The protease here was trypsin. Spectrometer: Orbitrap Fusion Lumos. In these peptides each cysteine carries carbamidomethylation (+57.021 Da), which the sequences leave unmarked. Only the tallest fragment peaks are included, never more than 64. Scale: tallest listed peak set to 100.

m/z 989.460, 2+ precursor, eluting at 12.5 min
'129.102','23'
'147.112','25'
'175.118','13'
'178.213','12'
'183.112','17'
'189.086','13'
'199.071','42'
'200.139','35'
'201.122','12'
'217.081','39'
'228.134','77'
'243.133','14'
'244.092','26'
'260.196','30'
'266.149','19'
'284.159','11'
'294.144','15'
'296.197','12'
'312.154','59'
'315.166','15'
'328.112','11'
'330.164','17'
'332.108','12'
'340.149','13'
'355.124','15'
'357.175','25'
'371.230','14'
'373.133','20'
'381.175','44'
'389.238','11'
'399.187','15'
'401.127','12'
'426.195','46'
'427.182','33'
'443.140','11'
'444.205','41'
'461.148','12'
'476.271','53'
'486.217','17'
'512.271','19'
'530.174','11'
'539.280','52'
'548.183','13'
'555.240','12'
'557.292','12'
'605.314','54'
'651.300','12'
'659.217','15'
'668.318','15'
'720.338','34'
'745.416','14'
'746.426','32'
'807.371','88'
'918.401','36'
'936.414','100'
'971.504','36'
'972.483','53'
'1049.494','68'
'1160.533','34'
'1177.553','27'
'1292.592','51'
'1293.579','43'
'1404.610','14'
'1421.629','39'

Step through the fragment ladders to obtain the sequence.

The 2+ precursor at m/z 989.460 corresponds to a neutral mass of 1976.905 Da.

Beginning at water plus a proton (19.018), read the y ions from the C-terminus:
y1 147.112: +128.094 = K
y2 260.196: +113.084 = L/I
y3 389.238: +129.042 = E
y4 476.271: +87.033 = S
y5 605.314: +129.043 = E
y6 720.338: +115.024 = D
y7 807.371: +87.033 = S
y8 936.414: +129.043 = E
y9 1049.494: +113.080 = L/I
y10 1177.553: +128.059 = Q
y11 1292.592: +115.039 = D
y12 1421.629: +129.037 = E
MH+ exceeds the last y ion by 556.28, corresponding to unidentified residues

Reading from the N-terminal end, the b series starts at a proton (1.007):
b2 217.081: +216.074 = a gap that fits D + T, or E + S (order open)
b3 330.164: +113.083 = L/I
b4 444.205: +114.041 = N
b5 557.292: +113.087 = L/I

The steps fix <gap 216.074>LNLEDQLESDESELK, where a mass stands for residues that they leave open. Read L as L or I.

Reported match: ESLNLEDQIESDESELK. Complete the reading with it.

ES weighs 216.075, for the gap of 216.074.
Whole peptide: calculated 1976.906 Da, measured 1976.905.

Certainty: 0.99
Labelled peaks: y1 147.112; y2 260.196; y3 389.238; y4 476.271; y5 605.314; y6 720.338; y7 807.371; y8 936.414; y9 1049.494; y10 1177.553; y11 1292.592; y12 1421.629; b2 217.081; b3 330.164; b4 444.205; b5 557.292; y1-H2O 129.102; y3-H2O 371.230; y8-H2O 918.401; y10-NH3 1160.533; y12-NH3 1404.610; b2-H2O 199.071; b3-H2O 312.154; b4-H2O 426.195; b4-NH3 427.182; b5-H2O 539.280; b6-H2O 668.318; a2 189.086; internal SL-H2O 183.112; internal LN-CO 200.139; internal SL 201.122; internal LN 228.134; internal LE 243.133; internal DQ 244.092; internal SLN 315.166; internal ESD 332.108; internal EDQ-H2O 355.124; internal NLE 357.175; internal EDQ 373.133; internal ESDE 461.148; internal LEDQ 486.217